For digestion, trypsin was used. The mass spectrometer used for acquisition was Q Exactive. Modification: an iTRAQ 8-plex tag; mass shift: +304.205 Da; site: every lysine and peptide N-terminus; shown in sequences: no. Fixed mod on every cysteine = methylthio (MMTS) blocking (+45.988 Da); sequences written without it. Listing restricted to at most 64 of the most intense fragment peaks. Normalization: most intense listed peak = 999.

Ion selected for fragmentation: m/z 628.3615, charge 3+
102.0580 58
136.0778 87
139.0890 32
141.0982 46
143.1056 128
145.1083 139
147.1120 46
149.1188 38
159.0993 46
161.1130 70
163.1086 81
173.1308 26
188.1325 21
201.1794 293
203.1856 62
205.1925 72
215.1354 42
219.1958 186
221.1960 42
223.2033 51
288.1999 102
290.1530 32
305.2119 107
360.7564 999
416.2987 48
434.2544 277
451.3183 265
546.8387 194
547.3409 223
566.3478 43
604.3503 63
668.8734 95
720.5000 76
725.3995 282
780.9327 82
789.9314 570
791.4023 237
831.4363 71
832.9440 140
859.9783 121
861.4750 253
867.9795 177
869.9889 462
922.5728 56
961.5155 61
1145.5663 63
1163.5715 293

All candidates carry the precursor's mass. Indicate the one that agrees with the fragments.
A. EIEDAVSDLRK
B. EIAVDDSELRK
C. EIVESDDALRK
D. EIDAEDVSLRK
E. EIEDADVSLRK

A, which is EIEDAVSDLRK.

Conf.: 99%
Peaks accounted for:
- 305.2119: whole tag
- 360.7564: y3++
- 434.2544: b1
- 451.3183: y1
- 546.8387: y7++
- 547.3409: b2
- 604.3503: y8++
- 668.8734: y9++
- 720.5000: y3
- 791.4023: b4
- 922.5728: y5
- 961.5155: b6
- 1145.5663: b8-H2O
- 1163.5715: b8